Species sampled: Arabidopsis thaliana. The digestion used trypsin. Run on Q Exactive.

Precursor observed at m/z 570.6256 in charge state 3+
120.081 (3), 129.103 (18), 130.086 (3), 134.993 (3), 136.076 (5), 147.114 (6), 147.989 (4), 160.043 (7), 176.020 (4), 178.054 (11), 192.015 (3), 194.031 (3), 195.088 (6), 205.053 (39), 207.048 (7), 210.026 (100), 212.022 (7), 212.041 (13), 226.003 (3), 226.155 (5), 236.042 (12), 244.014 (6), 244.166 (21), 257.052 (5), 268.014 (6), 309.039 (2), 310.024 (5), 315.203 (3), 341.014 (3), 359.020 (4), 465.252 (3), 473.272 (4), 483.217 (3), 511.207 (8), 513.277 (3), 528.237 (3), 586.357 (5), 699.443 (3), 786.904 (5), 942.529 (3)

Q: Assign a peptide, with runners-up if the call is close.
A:
1) HGMGGAKENELLSAAPK	0.99

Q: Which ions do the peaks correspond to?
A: 147.114 = y1 | 244.166 = y2 | 315.203 = y3 | 473.272 = y5 | 586.357 = y6 | 699.443 = y7 | 942.529 = y9 | 786.904 = y16++ | 195.088 = b2 | 511.207 = b6 | 129.103 = y1-H2O | 130.086 = y1-NH3 | 226.155 = y2-H2O | 483.217 = a6

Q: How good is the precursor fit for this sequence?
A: Computed m/z 570.6262, giving -1.0 ppm error.

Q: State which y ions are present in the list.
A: y1, y2, y3, y5, y6, y7, y9 and y16.

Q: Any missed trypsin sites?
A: The number of missed sites is 1: after K7.